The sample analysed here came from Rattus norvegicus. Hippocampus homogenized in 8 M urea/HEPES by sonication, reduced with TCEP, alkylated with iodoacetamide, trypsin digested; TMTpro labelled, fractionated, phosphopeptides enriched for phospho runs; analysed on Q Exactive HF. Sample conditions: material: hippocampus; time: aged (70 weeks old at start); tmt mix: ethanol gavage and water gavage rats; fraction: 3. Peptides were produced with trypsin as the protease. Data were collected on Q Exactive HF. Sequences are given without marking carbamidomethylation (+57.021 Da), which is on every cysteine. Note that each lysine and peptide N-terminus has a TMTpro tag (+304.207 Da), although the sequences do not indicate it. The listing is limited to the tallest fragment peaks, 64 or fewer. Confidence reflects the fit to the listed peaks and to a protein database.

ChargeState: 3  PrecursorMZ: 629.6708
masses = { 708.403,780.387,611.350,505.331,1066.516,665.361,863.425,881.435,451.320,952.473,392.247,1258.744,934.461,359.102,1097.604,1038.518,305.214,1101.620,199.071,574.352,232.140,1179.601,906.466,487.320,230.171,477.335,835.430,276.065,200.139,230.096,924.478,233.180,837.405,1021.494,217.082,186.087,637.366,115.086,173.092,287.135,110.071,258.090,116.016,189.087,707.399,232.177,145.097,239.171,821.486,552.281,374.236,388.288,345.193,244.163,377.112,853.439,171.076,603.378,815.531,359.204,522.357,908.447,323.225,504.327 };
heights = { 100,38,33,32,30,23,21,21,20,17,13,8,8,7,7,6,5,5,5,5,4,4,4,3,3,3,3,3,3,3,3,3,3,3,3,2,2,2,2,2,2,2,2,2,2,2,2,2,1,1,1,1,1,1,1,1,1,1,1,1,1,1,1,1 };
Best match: SICDTANIPCK (confidence 99%)
Elemental formula: C67[13C]14H137N17[15N]4O25S2
Calculated mass: 1885.9887 Da
Mass error: +1.0 ppm
Intensity explained: 85%
Bonds covered: 10 of 10
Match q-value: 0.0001
Organism: Rattus norvegicus
Neutral mass: 1885.991 Da
Assignments: [(708.403, "y3"), (780.387, "b4"), (611.350, "y2"), (505.331, "b2"), (1066.516, "b7"), (665.361, "b3"), (863.425, "b5-H2O"), (881.435, "b5"), (451.320, "y1"), (952.473, "b6"), (392.247, "b1"), (934.461, "b6-H2O"), (359.102, "internal CDT-H2O"), (1038.518, "a7"), (305.214, "intact tag"), (199.071, "internal DT-H2O"), (1179.601, "b8"), (487.320, "b2-H2O"), (477.335, "a2"), (276.065, "internal CD"), (230.096, "internal PC-CO"), (924.478, "a6"), (217.082, "internal DT"), (186.087, "internal AN"), (637.366, "a3"), (173.092, "internal TA"), (287.135, "internal TAN"), (258.090, "internal PC"), (189.087, "internal DT-CO"), (145.097, "internal TA-CO"), (821.486, "y4"), (377.112, "internal CDT"), (853.439, "a5")]